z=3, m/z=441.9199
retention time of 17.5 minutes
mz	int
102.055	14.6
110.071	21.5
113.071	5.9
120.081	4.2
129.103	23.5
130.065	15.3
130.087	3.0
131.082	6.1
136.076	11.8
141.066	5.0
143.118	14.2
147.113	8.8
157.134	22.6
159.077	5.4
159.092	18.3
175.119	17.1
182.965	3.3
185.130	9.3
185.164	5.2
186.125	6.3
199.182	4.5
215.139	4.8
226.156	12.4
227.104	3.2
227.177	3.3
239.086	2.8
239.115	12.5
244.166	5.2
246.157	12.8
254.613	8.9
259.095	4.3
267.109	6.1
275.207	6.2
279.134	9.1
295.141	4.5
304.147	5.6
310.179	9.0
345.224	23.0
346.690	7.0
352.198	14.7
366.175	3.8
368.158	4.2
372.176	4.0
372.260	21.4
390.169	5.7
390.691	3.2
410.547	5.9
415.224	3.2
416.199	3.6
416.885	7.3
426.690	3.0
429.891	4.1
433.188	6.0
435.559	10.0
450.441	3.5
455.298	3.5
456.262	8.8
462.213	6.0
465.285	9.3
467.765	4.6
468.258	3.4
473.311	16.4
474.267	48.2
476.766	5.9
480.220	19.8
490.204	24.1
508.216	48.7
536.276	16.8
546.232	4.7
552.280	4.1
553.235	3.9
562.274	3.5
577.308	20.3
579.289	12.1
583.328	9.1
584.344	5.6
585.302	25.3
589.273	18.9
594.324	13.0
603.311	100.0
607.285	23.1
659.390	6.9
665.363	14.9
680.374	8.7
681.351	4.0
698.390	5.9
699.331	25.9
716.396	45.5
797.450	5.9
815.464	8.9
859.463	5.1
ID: THLIEAWTPKK, 99%
Formula: C62H98N16O16; Precursor mass error: +2.4 ppm; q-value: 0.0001; Observed mass: 1322.738 Da; Order not fixed by the main ion series: T1-H2
Peak labels:
- imm E, 102.055
- imm H, 110.071
- y1-H2O, 129.103
- y1-NH3, 130.087
- y1, 147.113
- imm W, 159.092
- b2, 239.115
- y2, 275.207
- b3, 352.198
- y3, 372.260
- y4-H2O, 455.298
- b4, 465.285
- y4, 473.311
- b5, 594.324
- y5, 659.390
- b6, 665.363
- y7, 859.463

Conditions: Species in the dataset: Nitratidesulfovibrio vulgaris str. Hildenborough and Methanococcus maripaludis S2. The sample: treatment: monoculture; material: whole cells; medium: CCMA medium, anaerobic, 37 °C; time: stationary phase. The peptides result from digestion with trypsin. Recorded with HCD fragmentation (instrument: Orbitrap Exploris 480).